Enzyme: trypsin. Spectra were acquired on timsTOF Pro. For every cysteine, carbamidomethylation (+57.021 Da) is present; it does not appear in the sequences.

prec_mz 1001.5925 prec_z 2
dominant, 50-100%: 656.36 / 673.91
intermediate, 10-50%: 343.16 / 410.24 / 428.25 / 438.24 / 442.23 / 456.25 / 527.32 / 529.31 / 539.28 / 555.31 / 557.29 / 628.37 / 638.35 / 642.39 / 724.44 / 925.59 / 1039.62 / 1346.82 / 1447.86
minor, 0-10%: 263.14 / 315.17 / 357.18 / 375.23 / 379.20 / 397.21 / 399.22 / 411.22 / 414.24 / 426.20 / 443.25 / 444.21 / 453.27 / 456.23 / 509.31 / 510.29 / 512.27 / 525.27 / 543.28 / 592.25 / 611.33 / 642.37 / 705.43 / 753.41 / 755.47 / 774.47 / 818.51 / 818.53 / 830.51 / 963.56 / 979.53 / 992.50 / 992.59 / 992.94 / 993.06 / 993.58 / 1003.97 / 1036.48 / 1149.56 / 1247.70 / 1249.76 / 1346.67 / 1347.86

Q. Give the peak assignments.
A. 315.17 (a4), 343.16 (b4), 375.23 (y3), 399.22 (GVEL internal), 428.25 (a5), 438.24 (b5-H2O), 443.25 (ELVT internal), 456.25 (b5), 527.32 (a6), 529.31 (y5), 555.31 (b6), 628.37 (a7), 638.35 (b7-H2O), 642.39 (y6), 656.36 (b7), 673.91 (y13++), 724.44 (y14++), 753.41 (b8), 755.47 (y7), 830.51 (y16++), 925.59 (y9), 963.56 (b10), 992.59 (parent-H2O++), 993.06 (parent-NH3++), 1039.62 (y10), 1247.70 (b13), 1249.76 (y12), 1346.82 (y13), 1447.86 (y14)

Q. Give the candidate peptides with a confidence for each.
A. GGVELVTPPLNGLILPGVTR
Assignment confidence: high, 99%

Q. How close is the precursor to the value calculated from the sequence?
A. Expected m/z 1001.5884; deviation +4.1 ppm.

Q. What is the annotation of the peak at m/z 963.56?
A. m/z 963.56 = b10; the first 10 residues (GGVELVTPPL), charge 1+.

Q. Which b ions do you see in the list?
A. b4, b5, b6, b7, b8, b10 and b13.

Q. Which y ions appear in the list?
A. y3, y5, y6, y7, y9, y10, y12, y13, y14 and y16.